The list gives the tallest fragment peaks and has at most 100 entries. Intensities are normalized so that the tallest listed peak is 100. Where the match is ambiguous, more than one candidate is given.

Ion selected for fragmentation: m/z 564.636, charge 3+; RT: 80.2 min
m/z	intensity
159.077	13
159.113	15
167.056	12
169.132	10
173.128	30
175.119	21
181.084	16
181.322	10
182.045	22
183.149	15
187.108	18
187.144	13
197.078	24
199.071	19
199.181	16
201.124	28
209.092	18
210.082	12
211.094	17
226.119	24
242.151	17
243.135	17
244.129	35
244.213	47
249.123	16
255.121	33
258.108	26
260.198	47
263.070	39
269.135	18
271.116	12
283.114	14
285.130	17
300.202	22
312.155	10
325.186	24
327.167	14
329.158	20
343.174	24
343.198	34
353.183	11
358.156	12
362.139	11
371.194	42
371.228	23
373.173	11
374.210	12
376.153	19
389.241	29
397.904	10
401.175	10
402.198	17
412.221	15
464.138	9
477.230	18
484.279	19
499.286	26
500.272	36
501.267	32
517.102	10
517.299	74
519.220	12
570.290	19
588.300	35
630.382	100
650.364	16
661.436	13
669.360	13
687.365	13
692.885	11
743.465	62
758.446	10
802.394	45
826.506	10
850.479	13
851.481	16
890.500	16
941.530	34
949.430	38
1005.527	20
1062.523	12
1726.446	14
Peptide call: DKVSASVDM(+15.99)LIQELK
ID confidence: secure
Lower-ranked matches: -
Molecular formula: C72H126N18O26S
Protein: Glycerophosphoryl diester phosphodiesterase, putative (EHI_068320, C4LU25)
Protein positions: 163-177
Taxon: Entamoeba histolytica
Matched peaks: y2 +LK at 260.198 | y3 +E at 389.241 | y4 +Q at 517.299 | y5 +I at 630.382 | y6 +L at 743.465 | y7 +M(+15.99) at 890.500 | y8 +D at 1005.527 | b2 +DK at 244.129 | b3 +V at 343.198 | b5 +SA at 501.267 | b6 +S at 588.300 | b7 +V at 687.365 | b8 +D at 802.394 | b9 +M(+15.99) at 949.430 | b10 +L at 1062.523 | y3-H2O at 371.228 | y4-H2O at 499.286 | y4-NH3 at 500.272 | y7-CH4SO at 826.506 | y8-CH4SO at 941.530 | b2-H2O at 226.119 | b3-H2O at 325.186 | b4-H2O at 412.221 | b6-H2O at 570.290 | b7-H2O at 669.360 | SA internal at 159.077 | VS-CO internal at 159.113 | VS internal at 187.108 | IQ internal at 242.151 | EL internal at 243.135 | QE internal at 258.108 | DM(+15.99) internal at 263.070 | IQE-H2O internal at 353.183 | VDM(+15.99) internal at 362.139 | IQE internal at 371.194 | ASVD internal at 373.173 | M(+15.99)LI internal at 374.210 | DM(+15.99)L internal at 376.153 | LIQE internal at 484.279

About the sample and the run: The sample was taken from Entamoeba histolytica HM-1:IMSS. The sample: strain: HM-1:IMSS; material: trophozoites; genotype: HA-EhRacM overexpression; treatment: DSP crosslinking; medium: BIS medium; extract: anti-HA co-immunoprecipitation eluate. Digest: trypsin. Instrument used: Orbitrap Fusion Lumos.